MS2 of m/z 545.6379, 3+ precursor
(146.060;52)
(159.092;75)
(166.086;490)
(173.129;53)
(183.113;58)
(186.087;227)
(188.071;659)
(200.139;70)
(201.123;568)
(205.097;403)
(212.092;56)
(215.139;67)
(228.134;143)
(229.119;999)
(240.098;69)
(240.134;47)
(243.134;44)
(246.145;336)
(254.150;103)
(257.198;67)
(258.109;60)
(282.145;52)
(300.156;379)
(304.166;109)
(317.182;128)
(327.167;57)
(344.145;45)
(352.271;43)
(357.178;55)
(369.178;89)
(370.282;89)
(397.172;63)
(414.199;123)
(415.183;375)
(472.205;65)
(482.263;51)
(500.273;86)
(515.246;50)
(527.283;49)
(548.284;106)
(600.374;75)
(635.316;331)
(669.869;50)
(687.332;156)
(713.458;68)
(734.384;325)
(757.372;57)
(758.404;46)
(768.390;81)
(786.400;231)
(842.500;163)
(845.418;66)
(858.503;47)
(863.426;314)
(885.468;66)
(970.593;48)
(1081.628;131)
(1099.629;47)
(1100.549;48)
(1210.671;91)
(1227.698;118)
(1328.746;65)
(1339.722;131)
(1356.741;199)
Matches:
1) KKLTELEKEQEIF: 0.99
Modifications: none
Formula: C74H123N17O24
Explained intensity: 20%
Cleavages seen: 10 of 12
From protein: RNA polymerase-associated protein RTF1 homolog (rtfo-1, G5EBY0)
Residues: 92-104
Species: Caenorhabditis elegans
Residues the ladder does not order: T4-E5
Interpreted peaks: 166.086 [y1], 257.198 [b2], 352.271 [b3-H2O], 370.282 [b3], 600.374 [b5], 669.869 [b11-H2O^2+], 713.458 [b6], 842.500 [b7], 970.593 [b8], 1081.628 [b9-H2O], 1099.629 [b9], 1210.671 [b10-NH3], 1227.698 [b10], 1328.746 [a11], 1339.722 [b11-NH3], 1356.741 [b11]

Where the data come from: Species of origin: Caenorhabditis elegans. Proteins were cut into peptides with chymotrypsin.